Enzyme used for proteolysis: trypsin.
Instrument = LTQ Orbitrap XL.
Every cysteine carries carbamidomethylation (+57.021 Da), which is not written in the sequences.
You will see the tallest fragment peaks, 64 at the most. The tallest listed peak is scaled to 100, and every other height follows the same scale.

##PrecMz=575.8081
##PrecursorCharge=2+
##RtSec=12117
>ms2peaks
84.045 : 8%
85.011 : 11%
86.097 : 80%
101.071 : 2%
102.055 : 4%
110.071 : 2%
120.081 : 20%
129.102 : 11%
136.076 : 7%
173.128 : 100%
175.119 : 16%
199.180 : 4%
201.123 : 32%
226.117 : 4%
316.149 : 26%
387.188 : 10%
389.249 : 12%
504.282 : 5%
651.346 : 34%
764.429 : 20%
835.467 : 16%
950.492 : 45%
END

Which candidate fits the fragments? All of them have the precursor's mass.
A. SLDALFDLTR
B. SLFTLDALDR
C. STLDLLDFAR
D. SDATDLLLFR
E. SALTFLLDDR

The answer is A.

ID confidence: firm
Peaks accounted for: imm L/I 86.097, imm F 120.081, a2 173.128, y1 175.119, b2 201.123, b3 316.149, b4 387.188, y3 389.249, y4 504.282, y5 651.346, y6 764.429, y7 835.467, y8 950.492